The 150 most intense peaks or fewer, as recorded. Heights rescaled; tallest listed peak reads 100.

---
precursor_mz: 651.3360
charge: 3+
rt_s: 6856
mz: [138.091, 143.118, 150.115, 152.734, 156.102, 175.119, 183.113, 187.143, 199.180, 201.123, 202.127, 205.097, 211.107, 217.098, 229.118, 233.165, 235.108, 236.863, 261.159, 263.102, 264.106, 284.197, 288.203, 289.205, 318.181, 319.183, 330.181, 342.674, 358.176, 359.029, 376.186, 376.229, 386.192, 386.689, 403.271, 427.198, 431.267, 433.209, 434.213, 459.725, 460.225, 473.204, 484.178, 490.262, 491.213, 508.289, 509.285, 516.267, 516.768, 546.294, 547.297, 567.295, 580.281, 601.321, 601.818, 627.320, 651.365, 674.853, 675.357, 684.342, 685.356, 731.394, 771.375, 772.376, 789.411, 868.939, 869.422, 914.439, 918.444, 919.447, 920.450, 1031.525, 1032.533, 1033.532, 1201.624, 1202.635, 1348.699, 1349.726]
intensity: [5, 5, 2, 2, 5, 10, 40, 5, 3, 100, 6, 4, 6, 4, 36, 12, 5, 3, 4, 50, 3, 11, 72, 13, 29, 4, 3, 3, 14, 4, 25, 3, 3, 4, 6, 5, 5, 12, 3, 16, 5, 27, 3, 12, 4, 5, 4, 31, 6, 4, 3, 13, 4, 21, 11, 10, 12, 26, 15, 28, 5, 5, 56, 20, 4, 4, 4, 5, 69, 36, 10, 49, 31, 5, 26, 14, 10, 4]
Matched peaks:
m/z 175.119: y1
m/z 288.203: y2
m/z 490.262: y4
m/z 627.320: y5
m/z 684.342: y6
m/z 342.674: y6++
m/z 771.375: y7
m/z 386.192: y7++
m/z 918.444: y8
m/z 459.725: y8++
m/z 1031.525: y9
m/z 516.267: y9++
m/z 1201.624: y11
m/z 601.321: y11++
m/z 1348.699: y12
m/z 674.853: y12++
m/z 731.394: y13++
m/z 229.118: b2
m/z 376.186: b3
m/z 491.213: b4
m/z 211.107: b2-H2O
m/z 358.176: b3-H2O
m/z 473.204: b4-H2O
m/z 201.123: a2
m/z 205.097: int(FG)
m/z 217.098: int(FS-H2O)
m/z 233.165: int(LF-CO)
m/z 235.108: int(FS)
m/z 261.159: int(LF)
m/z 263.102: int(FD)
m/z 284.197: int(GIL)
m/z 318.181: int(LFG)
m/z 431.267: int(LFGI)
m/z 433.209: int(DLFG)
m/z 202.127: a2 13C
m/z 264.106: int(FD) 13C
m/z 289.205: y2 13C
m/z 319.183: int(LFG) 13C
m/z 434.213: int(DLFG) 13C
m/z 460.225: y8++ 13C
m/z 516.768: y9++ 13C
m/z 601.818: y11++ 13C
m/z 675.357: y12++ 13C
m/z 772.376: y7 13C
m/z 919.447: y8 13C
m/z 920.450: y8 13C2
m/z 1032.533: y9 13C
m/z 1033.532: y9 13C2
m/z 1202.635: y11 13C
Proposed peptide: EVFDLFGILFSGHSDLR
How sure: 0.99
Elemental formula: C91H134N22O26 | Explained intensity: 85% | Cleavages seen: 13 of 16 | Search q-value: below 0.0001 | Protein match: NADH-quinone oxidoreductase chain 5 (nqo5, P29917) | Neutral mass: 1950.986 Da

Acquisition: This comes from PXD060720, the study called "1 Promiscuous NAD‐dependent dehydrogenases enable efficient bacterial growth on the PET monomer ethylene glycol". organism=Paracoccus denitrificans SD1. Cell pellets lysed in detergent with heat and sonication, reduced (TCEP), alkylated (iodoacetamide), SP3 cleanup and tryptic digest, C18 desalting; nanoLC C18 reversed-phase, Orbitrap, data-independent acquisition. Conditions of this sample: material: cells. The proteins were cleaved with trypsin. Spectra were recorded on Orbitrap Exploris 480 using HCD fragmentation.